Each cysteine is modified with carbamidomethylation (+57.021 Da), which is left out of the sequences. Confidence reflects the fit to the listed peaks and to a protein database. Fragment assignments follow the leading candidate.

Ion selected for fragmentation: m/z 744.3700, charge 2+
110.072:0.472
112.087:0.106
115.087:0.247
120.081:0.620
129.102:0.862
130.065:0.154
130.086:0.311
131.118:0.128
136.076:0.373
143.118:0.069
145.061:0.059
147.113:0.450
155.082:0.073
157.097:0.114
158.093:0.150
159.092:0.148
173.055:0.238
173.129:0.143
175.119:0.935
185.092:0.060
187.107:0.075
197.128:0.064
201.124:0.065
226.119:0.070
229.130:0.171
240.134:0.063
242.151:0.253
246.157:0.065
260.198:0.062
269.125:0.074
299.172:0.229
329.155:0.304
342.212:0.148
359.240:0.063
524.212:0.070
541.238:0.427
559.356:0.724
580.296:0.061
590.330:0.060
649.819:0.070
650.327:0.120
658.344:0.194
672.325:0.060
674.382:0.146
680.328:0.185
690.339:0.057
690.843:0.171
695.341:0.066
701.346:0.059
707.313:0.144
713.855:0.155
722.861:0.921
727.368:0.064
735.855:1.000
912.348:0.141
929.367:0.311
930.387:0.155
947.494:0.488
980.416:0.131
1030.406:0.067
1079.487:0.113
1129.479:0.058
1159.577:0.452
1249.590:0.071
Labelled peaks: {"parent-NH3++": 735.855, "y1": 175.119, "y5": 559.356, "y8": 947.494, "y10": 1159.577, "b4": 541.238, "b7": 929.367, "b2": 329.155, "b1": 173.055, "y11++": 658.344, "y2-NH3": 229.130, "y1-NH3": 158.093, "y3-NH3": 342.212, "y6": 674.382, "internal TV-CO": 173.129, "b7-NH3": 912.348, "Imm-R-NH3": 112.087, "b4-NH3": 524.212, "y11-NH3++": 649.819, "b8": 1030.406, "y2": 246.157, "internal TV": 201.124, "y3": 359.240, "y10++": 580.296, "a1": 145.061, "b9": 1129.479}
ID: [+43.0058]-ERPDCLDTVLAR (confidence 99%)
Modifications: carbamylation on the N-terminus
Molecular formula: C60H102N20O22S
Calculated mass: 1486.7198 Da
Error: +3.8 ppm
Cleavages seen: 9 of 11
Source protein: Vacuolar protein sorting-associated protein 18 homolog (VPS18, Q9P253)
Location: 417-428
Species: Homo sapiens
Residues whose order the peaks leave open: P3-D4, C5-L6

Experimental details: This sample is of Homo sapiens origin. The sample: material: lung tissue; clinical group: lung squamous cell carcinoma tumor; method: label-free LC-MS/MS, Q Exactive, basic reversed-phase fractionation; fraction: bRPLC fraction 07. Digestion: trypsin. MS/MS fragmentation: HCD.